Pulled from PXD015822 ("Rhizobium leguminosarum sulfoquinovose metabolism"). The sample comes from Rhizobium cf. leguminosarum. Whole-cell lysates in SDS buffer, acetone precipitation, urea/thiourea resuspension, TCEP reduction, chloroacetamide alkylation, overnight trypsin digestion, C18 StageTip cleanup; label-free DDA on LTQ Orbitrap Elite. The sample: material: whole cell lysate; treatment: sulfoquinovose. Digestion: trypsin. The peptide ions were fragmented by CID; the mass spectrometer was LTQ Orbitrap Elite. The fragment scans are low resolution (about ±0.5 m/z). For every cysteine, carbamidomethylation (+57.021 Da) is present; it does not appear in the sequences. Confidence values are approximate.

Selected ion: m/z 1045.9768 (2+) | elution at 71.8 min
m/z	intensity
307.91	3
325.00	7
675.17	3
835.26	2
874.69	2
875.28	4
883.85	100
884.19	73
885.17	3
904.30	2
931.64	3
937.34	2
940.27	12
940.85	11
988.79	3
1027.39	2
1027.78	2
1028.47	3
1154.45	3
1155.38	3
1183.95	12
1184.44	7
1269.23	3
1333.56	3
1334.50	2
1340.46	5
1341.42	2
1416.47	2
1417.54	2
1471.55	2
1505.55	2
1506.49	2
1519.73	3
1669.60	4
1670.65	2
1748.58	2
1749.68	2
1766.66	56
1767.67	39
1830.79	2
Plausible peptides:
  NPIPPTMWSYNDAVQDDK 99%
Monoisotopic mass: 2089.9415 Da; Precursor mass error: -1.2 ppm; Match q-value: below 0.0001
Assignments:
y6 675.17
y8 904.30
y10 1154.45
y11 1340.46
y12 1471.55
y14 1669.60
y15 1766.66
y15++ 883.85
y16++ 940.27
y17++ 988.79
b3 325.00
b8 937.34
b12 1416.47
y15-H2O 1748.58
y10 13C 1155.38
y11 13C 1341.42
b12 13C 1417.54
y14 13C 1670.65
y15 13C 1767.67